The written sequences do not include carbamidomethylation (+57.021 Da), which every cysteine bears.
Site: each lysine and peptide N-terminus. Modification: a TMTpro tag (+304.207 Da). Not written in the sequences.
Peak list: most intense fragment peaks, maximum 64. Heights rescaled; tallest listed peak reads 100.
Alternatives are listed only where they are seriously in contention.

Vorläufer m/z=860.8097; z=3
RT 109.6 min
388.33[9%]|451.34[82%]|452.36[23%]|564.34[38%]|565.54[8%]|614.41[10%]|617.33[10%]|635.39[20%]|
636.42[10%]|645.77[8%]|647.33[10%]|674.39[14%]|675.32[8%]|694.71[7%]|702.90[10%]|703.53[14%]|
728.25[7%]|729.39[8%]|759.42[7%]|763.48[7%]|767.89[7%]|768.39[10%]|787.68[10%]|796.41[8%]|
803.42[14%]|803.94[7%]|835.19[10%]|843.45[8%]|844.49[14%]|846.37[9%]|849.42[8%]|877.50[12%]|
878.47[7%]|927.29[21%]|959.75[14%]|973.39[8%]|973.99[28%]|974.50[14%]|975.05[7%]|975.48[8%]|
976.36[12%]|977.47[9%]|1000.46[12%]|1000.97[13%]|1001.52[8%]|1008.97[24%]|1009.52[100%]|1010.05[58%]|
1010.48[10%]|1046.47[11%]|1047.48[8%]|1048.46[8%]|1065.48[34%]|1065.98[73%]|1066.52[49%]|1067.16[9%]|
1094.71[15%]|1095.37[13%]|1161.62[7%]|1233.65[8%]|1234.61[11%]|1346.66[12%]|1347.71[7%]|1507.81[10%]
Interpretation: ALN[Deamidated]ALCDGLIDELNQALK (85%)
Chemical formula: C100[13C]14H192N24[15N]4O36S
Precursor mass error: -2.1 ppm
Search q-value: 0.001
Protein's organism: Homo sapiens
Order not shown by the fragments: A1-D7, G8-L9, D11-L13
Peak annotations: [(451.34, "y1"), (1065.98, "b17^2+"), (564.34, "y2"), (973.99, "b15^2+"), (1008.97, "b16^2+"), (452.36, "y1 isotope"), (635.39, "y3"), (674.39, "y9^2+"), (1346.66, "b10"), (877.50, "y5"), (1234.61, "y8"), (1046.47, "y16^2+ or b7-17"), (647.33, "a4"), (636.42, "y3 isotope"), (617.33, "b9^2+ or y3-18"), (843.45, "b13-18^2+"), (565.54, "y2 isotope"), (1233.65, "b9"), (878.47, "y5 isotope"), (759.42, "y11^2+"), (763.48, "y4")]

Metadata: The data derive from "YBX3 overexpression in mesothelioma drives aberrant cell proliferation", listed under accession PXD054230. Derived from Homo sapiens. Sample details: material: cultured cells; mixed conditions: mesothelioma patient-derived cell lines 7T, 8T, 13T and healthy primary control cells. Proteolytic enzyme: trypsin. Peptides were fragmented with CID and the spectra were recorded on Orbitrap Fusion Lumos. Fragment m/z values are accurate only to about 0.5.